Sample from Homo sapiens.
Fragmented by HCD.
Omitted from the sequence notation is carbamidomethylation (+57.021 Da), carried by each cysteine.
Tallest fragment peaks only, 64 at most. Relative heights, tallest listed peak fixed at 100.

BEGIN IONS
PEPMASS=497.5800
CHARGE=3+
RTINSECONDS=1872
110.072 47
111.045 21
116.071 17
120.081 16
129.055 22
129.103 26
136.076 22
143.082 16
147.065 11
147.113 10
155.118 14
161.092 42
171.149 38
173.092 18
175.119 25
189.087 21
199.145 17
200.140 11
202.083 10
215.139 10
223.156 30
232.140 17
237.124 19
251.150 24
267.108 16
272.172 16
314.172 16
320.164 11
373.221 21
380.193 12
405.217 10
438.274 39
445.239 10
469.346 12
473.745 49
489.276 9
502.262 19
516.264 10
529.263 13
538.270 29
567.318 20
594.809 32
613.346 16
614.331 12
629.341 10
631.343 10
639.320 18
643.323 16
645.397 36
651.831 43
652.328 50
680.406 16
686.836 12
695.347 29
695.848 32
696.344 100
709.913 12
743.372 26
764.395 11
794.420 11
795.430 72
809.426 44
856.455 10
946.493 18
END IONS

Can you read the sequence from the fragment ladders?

The precursor, m/z 497.5800 with charge state 3+, has neutral mass 1489.718 Da.

y ions: C-terminus first, starting mass water plus a proton (19.018):
y1 175.119: +156.101 = R
y2 272.172: +97.053 = P
y3 373.221: +101.049 = T
y4 502.262: +129.041 = E
y5 639.320: +137.058 = H
y6 696.344: +57.024 = G
y7 809.426: +113.082 = L/I
y8 946.493: +137.067 = H
Subtracting the last y ion from MH+: 544.23 = an unread stretch

That gives (544.23 Da)HLGHETPR; these steps do not settle the rest. L = Leu or Ile.

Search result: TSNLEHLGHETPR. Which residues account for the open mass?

TSNLE weighs 544.249, for the gap of 544.23.
Whole peptide: calculated 1489.727 Da, measured 1489.718.

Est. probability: 0.90
Assignments: 110.072 is immonium H, 161.092 is a(2), 175.119 is y(1), 189.087 is b(2), 202.083 is SN internal, 223.156 is HL-CO internal, 251.150 is HL internal, 267.108 is EH internal, 272.172 is y(2), 320.164 is y(5)²⁺, 373.221 is y(3), 380.193 is LEH internal, 405.217 is y(7)²⁺, 473.745 is y(8)²⁺, 502.262 is y(4), 529.263 is y(9)-H2O²⁺, 538.270 is y(9)²⁺, 594.809 is y(10)²⁺, 639.320 is y(5), 643.323 is y(11)-NH3²⁺, 651.831 is y(11)²⁺, 652.328 is y(11)²⁺+i, 686.836 is y(12)-NH3²⁺, 695.347 is y(12)²⁺, 695.848 is y(12)²⁺+i, 696.344 is y(6), 809.426 is y(7), 946.493 is y(8)